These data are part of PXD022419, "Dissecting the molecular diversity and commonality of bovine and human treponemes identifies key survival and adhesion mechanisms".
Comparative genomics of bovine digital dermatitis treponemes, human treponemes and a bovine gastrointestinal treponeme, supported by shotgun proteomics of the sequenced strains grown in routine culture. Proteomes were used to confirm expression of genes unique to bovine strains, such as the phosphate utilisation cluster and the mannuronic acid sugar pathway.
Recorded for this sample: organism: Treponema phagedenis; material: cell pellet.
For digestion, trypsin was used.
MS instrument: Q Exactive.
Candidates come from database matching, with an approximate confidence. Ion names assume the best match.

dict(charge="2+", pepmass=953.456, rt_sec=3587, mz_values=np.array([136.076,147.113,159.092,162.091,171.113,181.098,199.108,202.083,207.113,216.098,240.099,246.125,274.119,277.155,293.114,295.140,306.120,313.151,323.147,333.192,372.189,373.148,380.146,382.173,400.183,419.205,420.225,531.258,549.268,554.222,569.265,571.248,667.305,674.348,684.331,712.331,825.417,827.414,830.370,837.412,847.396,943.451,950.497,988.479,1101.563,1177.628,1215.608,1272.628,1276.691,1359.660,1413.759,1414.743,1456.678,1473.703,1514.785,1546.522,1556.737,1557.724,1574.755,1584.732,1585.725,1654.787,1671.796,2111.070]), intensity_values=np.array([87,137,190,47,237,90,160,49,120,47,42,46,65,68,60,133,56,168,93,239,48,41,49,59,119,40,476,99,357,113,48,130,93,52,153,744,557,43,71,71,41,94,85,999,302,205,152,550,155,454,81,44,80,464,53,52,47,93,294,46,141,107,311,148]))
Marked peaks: [(147.113, "y1 +K"), (333.192, "y2 +W"), (420.225, "y3 +S"), (549.268, "y4 +E"), (712.331, "y5 +Y"), (825.417, "y6 +L"), (988.479, "y7 +Y"), (1101.563, "y8 +I"), (1215.608, "y9 +N"), (1272.628, "y10 +G"), (1359.660, "y11 +S"), (1473.703, "y12 +N"), (1574.755, "y13 +T"), (1671.796, "y14 +P"), (531.258, "y4-H2O"), (1456.678, "y12-NH3"), (1556.737, "y13-H2O"), (1557.724, "y13-NH3"), (1654.787, "y14-NH3"), (207.113, "a2"), (171.113, "int PT-CO"), (181.098, "int PT-H2O"), (199.108, "int PT"), (202.083, "int NS"), (216.098, "int TN"), (246.125, "int SW-CO"), (274.119, "int SW"), (277.155, "int IY"), (293.114, "int YE"), (295.140, "int PTN-H2O"), (313.151, "int PTN"), (372.189, "int SGNI"), (373.148, "int NSGN"), (380.146, "int YES"), (400.183, "int SPTN"), (569.265, "int YLYE"), (571.248, "int PTNSGN"), (136.076, "imm Y"), (159.092, "imm W")]
Peptide: FSPTNSGNIYLYESWK (confidence 99%)
Mods: none
Calculated mass: 1904.8945 Da
Share of listed intensity explained: 80%
Neutral mass: 1904.897 Da
Order taken from the database: F1-S2